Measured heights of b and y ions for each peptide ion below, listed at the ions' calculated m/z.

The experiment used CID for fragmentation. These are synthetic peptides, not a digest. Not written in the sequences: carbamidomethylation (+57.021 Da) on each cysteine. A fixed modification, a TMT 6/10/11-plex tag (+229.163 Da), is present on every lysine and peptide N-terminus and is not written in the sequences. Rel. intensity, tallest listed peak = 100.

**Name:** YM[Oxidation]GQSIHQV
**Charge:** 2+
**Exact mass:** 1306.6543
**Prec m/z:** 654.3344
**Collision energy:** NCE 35
mass	relative abundance (%)	Ion
246.145	2.5	y2
248.648	2.5	y4(2+)
383.204	12.5	y3
531.766	50.0	b7(2+)
540.269	23.8	b2
583.320	2.5	y5
595.795	100.0	b8(2+)
597.290	2.5	b3
725.349	3.8	b4
812.381	5.0	b5
925.465	33.7	b6
1062.524	13.7	b7
END

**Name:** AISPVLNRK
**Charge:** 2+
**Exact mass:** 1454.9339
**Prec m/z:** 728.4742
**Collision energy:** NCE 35
mass	relative abundance (%)	Ion
301.207	80.3	b1
376.276	50.0	y1
414.291	57.6	b2
478.316	9.1	y6(2+)
501.323	54.5	b3
521.832	19.7	y7(2+)
532.377	9.1	y2
540.840	21.2	b8(2+)
578.374	16.7	y8(2+)
598.376	6.1	b4
646.420	13.6	y3
697.445	75.8	b5
759.504	13.6	y4
810.529	15.1	b6
858.572	6.1	y5
924.572	18.2	b7
955.625	93.9	y6
1042.657	100.0	y7
1080.673	31.8	b8
1155.741	77.3	y8
END

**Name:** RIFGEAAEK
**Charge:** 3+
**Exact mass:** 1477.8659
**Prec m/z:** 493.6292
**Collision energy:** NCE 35
mass	relative abundance (%)	Ion
188.642	9.1	y1(2+)
193.639	3.6	b1(2+)
250.181	1.8	b2(2+)
253.163	1.8	y2(2+)
288.681	7.3	y3(2+)
323.716	5.5	b3(2+)
324.200	1.8	y4(2+)
352.226	16.4	b4(2+)
376.276	100.0	y1
386.271	12.7	b1
417.232	83.6	y6(2+)
452.266	60.0	b6(2+)
499.355	3.6	b2
505.318	49.1	y2
547.308	7.3	y8(2+)
552.306	43.6	b8(2+)
576.355	50.9	y3
646.424	10.9	b3
647.393	36.4	y4
703.445	3.6	b4
776.435	5.5	y5
832.488	10.9	b5
833.457	5.5	y6
903.525	3.6	b6
974.562	1.8	b7
980.525	1.8	y7
END

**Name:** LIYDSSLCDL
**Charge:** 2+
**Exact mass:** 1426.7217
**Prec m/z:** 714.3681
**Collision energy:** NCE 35
mass	relative abundance (%)	Ion
247.129	12.0	y2
343.254	15.0	b1
407.159	41.0	y3
456.338	33.0	b2
520.244	17.0	y4
607.276	13.0	y5
619.402	23.0	b3
694.308	8.0	y6
734.429	13.0	b4
809.335	10.0	y7
821.461	19.0	b5
908.493	19.0	b6
972.398	15.0	y8
1021.577	100.0	b7
1085.482	5.0	y9
1181.607	34.0	b8
1296.634	10.0	b9
END

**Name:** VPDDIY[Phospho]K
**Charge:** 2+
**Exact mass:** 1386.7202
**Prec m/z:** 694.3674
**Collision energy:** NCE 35
mass	relative abundance (%)	Ion
329.239	60.0	b1
376.276	5.0	y1
530.252	14.0	y6(2+)
541.318	37.0	b3
619.305	7.0	y2
656.345	37.0	b4
732.389	37.0	y3
769.429	3.0	b5
847.416	38.0	y4
962.443	6.0	y5
1012.459	3.0	b6
1059.496	100.0	y6
END

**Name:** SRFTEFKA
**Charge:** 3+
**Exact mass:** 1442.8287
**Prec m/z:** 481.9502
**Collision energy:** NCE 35
mass	relative abundance (%)	Ion
237.155	24.0	b2(2+)
297.694	2.0	y3(2+)
310.690	3.0	b3(2+)
317.202	12.0	b1
361.213	8.0	b4(2+)
362.216	2.0	y4(2+)
412.739	3.0	y5(2+)
425.735	74.0	b5(2+)
447.313	70.0	y2
473.303	34.0	b2
499.269	22.0	b6(2+)
564.324	5.0	y7(2+)
594.381	100.0	y3
620.372	3.0	b3
677.898	4.0	b7(2+)
721.419	4.0	b4
723.424	21.0	y4
824.472	11.0	y5
850.462	6.0	b5
971.540	7.0	y6
997.530	3.0	b6
END

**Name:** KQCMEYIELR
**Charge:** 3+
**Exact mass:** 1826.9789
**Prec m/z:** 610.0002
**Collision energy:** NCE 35
mass	relative abundance (%)	Ion
175.119	1.0	y1
288.203	24.0	y2
294.218	2.0	b1(2+)
358.247	1.0	b2(2+)
438.262	3.0	b3(2+)
503.783	3.0	b4(2+)
530.330	1.0	y4
568.304	22.0	b5(2+)
587.428	1.0	b1
649.836	31.0	b6(2+)
693.393	5.0	y5
706.378	27.0	b7(2+)
770.899	100.0	b8(2+)
822.436	2.0	y6
827.441	10.0	b9(2+)
953.476	2.0	y7
1113.507	1.0	y8
END